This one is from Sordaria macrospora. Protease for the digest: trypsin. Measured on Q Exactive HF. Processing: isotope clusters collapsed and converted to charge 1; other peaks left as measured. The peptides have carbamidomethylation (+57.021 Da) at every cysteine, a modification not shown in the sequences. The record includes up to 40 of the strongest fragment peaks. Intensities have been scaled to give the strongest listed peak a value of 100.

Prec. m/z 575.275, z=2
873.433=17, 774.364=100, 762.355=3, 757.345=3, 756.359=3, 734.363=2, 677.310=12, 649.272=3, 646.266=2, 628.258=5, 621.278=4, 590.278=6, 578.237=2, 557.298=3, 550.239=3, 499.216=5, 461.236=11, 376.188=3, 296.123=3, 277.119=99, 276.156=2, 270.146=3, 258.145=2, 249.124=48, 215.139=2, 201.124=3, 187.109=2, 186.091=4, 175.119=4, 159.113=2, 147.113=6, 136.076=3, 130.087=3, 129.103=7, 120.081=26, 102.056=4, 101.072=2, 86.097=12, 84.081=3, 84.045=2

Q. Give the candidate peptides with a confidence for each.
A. {"FEVPSEGQEK": "99%"}

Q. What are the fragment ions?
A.
mz,ion
84.045,immonium E-18
84.081,immonium K-17
101.072,immonium Q
102.056,immonium E
120.081,immonium F
129.103,y1-18
130.087,y1-17
147.113,y1
249.124,a2
258.145,y2-18
276.156,y2
277.119,b2
376.188,b3
461.236,y4
499.216,int(PSEGQ)
590.278,y5
628.258,int(PSEGQE)
677.310,y6
756.359,y7-18
757.345,y7-17
774.364,y7
873.433,y8

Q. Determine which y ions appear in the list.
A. y1, y2, y4, y5, y6, y7 and y8.

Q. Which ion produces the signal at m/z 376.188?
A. At m/z 376.188 the ion is b3, which denotes the first 3 residues (FEV), charge 1+.

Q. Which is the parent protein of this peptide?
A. V-type proton ATPase catalytic subunit A (SMACR_07533, A0A8S8ZUJ3), residues 799 to 808.

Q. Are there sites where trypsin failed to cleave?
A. Zero missed sites.